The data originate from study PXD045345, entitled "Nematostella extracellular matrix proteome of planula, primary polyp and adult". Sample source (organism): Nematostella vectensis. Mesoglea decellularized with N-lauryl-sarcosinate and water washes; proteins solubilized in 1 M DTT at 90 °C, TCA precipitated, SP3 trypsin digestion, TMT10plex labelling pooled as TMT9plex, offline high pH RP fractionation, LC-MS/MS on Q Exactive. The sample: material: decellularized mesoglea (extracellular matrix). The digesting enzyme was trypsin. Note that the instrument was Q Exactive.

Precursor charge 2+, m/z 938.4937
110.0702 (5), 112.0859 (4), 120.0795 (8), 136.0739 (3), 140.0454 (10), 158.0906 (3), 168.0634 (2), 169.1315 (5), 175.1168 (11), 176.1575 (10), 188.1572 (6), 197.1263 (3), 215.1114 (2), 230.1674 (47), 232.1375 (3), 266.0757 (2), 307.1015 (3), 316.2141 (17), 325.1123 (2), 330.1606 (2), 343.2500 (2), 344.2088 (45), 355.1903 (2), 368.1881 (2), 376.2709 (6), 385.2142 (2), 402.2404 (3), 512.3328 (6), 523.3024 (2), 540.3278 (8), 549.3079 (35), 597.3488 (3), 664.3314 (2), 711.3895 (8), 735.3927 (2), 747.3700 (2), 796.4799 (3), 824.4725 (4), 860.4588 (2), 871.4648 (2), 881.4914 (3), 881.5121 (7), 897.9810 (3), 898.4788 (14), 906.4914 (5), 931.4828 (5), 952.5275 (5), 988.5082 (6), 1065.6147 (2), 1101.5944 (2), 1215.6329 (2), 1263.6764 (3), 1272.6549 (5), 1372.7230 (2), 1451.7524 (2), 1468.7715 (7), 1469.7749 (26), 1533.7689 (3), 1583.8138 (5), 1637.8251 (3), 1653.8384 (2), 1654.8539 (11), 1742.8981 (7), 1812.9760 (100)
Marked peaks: 175.1168 [y1 +R], 232.1375 [y2 +G], 402.2404 [y4 +GL], 549.3079 [y5 +F], 664.3314 [y6 +D], 344.2088 [b1 +[+229.1629]-N], 540.3278 [b3 +PV], 597.3488 [b4 +G], 711.3895 [b5 +N], 824.4725 [b6 +I], 881.4914 [b7 +G], 952.5275 [b8 +A], 1065.6147 [b9 +L], 158.0906 [y1-17], 215.1114 [y2-17], 385.2142 [y4-17], 747.3700 [y7-64], 931.4828 [y9-64], 988.5082 [y10-64], 1101.5944 [y11-64], 1215.6329 [y12-64], 1272.6549 [y13-64], 1468.7715 [y15-64], 523.3024 [b3-17], 1263.6764 [b11-64], 316.2141 [a1], 512.3328 [a3], 796.4799 [a6], 906.4914 [parent-64^2+], 368.1881 [int. PVGN], 112.0859 [imm. R-17], 120.0795 [imm. F], 230.1674 [intact tag]
What it could be:
- [+229.1629]-NPVGNIGALM[+15.9949]DFGLGR	very strong, 99%
Mods: a TMT 6/10/11-plex tag on the N-terminus and oxidation on M10; Molecular formula: C79[13C]4H135N22[15N]O24S; Monoisotopic mass: 1874.9876 Da; Cleavages seen: 13 of 15; Protein's organism: Nematostella vectensis; Observed mass: 1874.973 Da